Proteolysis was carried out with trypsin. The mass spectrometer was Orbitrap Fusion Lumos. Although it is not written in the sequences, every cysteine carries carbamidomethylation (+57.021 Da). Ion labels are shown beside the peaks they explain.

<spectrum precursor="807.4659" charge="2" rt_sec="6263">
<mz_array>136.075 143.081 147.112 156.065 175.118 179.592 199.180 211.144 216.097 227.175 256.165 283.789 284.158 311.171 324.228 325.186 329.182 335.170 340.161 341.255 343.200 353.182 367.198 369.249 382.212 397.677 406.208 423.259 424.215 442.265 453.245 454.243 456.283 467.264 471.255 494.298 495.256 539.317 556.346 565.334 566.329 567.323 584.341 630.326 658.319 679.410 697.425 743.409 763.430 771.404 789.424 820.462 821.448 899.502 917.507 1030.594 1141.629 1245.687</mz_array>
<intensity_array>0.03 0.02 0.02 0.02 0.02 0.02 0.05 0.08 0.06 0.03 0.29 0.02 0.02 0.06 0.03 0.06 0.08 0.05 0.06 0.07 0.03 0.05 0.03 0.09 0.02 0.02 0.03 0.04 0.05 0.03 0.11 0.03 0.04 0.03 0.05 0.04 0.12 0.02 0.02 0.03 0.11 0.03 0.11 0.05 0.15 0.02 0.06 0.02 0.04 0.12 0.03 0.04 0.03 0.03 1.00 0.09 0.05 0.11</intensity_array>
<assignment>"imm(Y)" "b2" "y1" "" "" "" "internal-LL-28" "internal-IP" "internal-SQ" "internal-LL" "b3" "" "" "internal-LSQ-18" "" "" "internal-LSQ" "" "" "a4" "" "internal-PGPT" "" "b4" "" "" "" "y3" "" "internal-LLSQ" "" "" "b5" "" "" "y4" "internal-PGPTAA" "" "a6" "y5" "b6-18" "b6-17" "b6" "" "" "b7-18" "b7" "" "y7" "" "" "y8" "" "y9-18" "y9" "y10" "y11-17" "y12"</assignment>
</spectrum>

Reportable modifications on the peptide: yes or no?
No reportable modification.

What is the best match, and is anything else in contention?
AALLSQIPGPTAAYIK
Confidence: confident

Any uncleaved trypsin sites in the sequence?
No site was missed.

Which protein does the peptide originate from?
Liprin-beta-2 (PPFIBP2, Q8ND30), residues 71 to 86.